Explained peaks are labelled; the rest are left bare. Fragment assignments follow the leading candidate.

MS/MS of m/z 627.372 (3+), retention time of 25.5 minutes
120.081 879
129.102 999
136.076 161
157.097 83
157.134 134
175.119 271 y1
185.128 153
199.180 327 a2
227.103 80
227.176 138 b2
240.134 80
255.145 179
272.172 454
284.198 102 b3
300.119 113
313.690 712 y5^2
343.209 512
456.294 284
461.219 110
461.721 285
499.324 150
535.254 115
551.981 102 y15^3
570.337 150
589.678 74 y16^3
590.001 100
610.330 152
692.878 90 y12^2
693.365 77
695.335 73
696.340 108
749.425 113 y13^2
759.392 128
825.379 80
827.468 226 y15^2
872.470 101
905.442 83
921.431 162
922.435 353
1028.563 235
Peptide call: IIGVLSKTDLVDPPRTR, probability 90%
Modified residues: none
Theoretical neutral mass: 1879.0891 Da
Bonds covered: 7 of 16
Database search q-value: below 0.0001
Protein's organism: Akkermansia muciniphila
Neutral mass: 1879.094 Da

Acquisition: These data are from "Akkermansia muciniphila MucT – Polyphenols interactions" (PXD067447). The sample comes from Akkermansia muciniphila ATCC BAA-835. Conditions of this sample: strain: MucT (ATCC BAA-835); material: cells; medium: basal medium; treatment: vehicle control; time: 21 h. Enzyme: trypsin. Acquired on Orbitrap Exploris 480 with HCD.